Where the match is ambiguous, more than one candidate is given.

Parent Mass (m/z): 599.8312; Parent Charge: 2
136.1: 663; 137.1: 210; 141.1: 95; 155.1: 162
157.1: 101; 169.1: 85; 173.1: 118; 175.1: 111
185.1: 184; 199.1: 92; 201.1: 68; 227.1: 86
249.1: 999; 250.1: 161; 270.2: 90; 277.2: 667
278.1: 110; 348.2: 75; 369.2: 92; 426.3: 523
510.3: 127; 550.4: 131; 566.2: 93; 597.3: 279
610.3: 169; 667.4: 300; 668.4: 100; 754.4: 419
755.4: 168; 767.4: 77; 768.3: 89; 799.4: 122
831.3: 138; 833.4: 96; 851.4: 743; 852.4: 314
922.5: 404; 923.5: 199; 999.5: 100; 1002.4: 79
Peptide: YLAPSGPSGTLK(+8.01)
Confidence: almost certain, 99%
Modifications: a heavy SILAC label on K12
Formula: C48[13C]6H87N11[15N]2O17
Calculated monoisotopic mass: 1197.6485 Da
Share of listed intensity explained: 60%
Backbone bonds with an ion: 7 of 11
From protein: Fascin (FSCN1, Q16658)
Order not fixed by the main ion series: Y1-L2, P7-G9, T10-L11
Labelled peaks:
| m/z | ion |
|---|---|
| 155.1 | y1 |
| 249.1 | a2 |
| 277.2 | b2 |
| 348.2 | b3 |
| 369.2 | y3 |
| 426.3 | y4 or y9²⁺ |
| 610.3 | y6 |
| 667.4 | y7 |
| 668.4 | y7 iso1 |
| 754.4 | y8 |
| 833.4 | y9-H2O |
| 851.4 | y9 |
| 852.4 | y9 iso1 |
| 922.5 | y10 |
| 923.5 | y10 iso1 |

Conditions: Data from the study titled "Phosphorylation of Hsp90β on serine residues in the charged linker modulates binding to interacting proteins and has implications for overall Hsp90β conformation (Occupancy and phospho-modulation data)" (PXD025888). The sample was obtained from Homo sapiens. The mass spectrometer was Orbitrap Fusion. Fragment tolerance: 0.5 m/z.